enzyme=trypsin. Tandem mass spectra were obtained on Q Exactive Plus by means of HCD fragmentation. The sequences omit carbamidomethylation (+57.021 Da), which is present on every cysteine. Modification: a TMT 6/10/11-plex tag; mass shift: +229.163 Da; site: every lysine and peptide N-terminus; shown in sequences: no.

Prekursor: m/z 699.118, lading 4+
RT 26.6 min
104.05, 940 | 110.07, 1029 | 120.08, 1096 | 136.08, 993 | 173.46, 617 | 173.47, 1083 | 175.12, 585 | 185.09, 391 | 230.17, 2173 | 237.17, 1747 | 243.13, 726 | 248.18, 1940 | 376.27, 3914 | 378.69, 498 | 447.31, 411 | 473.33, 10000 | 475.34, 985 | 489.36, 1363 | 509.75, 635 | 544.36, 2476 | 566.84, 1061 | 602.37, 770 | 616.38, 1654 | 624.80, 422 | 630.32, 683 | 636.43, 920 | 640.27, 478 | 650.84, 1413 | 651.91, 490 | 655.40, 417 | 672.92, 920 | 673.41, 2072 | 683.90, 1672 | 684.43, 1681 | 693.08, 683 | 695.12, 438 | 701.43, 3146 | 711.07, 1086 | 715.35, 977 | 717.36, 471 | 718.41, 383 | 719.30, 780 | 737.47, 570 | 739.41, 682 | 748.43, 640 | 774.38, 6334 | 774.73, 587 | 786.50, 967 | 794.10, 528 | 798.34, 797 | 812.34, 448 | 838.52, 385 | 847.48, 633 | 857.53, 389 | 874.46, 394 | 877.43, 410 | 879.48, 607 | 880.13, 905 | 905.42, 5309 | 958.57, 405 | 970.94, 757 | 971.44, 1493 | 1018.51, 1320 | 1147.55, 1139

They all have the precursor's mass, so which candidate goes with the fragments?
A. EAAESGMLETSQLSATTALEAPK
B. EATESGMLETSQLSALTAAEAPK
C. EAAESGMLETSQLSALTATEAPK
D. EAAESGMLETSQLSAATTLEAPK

A - EAAESGMLETSQLSATTALEAPK. Per candidate, the matched b and y ions number 14 for A, 5 for B, 11 for C and 12 for D.

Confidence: 0.99
Annotated peaks:
104.05 imm. M
230.17 tag ion
237.17 y2++
243.13 int(LE)
376.27 y1
473.33 y2
544.36 y3
630.32 b4
655.40 y4-H2O
673.41 y4
717.36 b5
774.38 b6
786.50 y5
857.53 y6
877.43 a7
879.48 y15-H2O++
905.42 b7
958.57 y7
1018.51 b8
1147.55 b9